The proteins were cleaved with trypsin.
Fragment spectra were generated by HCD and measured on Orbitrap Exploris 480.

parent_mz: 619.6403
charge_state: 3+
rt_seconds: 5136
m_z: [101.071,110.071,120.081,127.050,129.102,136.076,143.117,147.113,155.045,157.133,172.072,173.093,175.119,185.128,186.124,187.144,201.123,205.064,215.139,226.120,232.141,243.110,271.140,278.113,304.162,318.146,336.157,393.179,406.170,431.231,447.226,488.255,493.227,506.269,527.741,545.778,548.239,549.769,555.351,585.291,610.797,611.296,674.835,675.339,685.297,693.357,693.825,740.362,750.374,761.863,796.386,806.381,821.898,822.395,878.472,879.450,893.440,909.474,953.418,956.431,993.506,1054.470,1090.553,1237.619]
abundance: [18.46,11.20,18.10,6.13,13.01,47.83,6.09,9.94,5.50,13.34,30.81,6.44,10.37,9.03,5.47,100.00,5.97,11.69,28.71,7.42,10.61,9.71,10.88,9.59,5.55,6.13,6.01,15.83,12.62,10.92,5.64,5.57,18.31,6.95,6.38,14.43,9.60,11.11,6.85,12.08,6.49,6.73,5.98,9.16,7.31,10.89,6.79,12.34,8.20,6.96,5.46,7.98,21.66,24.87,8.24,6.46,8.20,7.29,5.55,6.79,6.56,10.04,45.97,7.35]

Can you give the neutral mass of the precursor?
It is 1855.899 Da, since (m/z − 1.00728) × 3 gives that value.

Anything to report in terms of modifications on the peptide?
No, none to report.

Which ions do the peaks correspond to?
y1 = 175.119; y5 = 693.357; y7 = 878.472; y8 = 993.506; y9 = 1090.553; y9++ = 545.778; y10 = 1237.619; y12++ = 740.362; y13++ = 821.898; b2 = 215.139; y7-NH3++ = 431.231; y10-NH3++ = 610.797; y11-NH3++ = 674.835; a2 = 187.144; internal GK = 186.124; internal NQ = 243.110; internal YN = 278.113; internal YNQ = 406.170; imm. Q = 101.071; imm. F = 120.081; imm. Y = 136.076; y10-NH3++ iso1 = 611.296; y11-NH3++ iso1 = 675.339; y13++ iso1 = 822.395

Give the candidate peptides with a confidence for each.
TLYNQFPDGKEELFR
Certainty: very likely, 90%

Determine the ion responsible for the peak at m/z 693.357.
The m/z 693.357 peak is y5, meaning the last 5 residues (EELFR), charge 1+.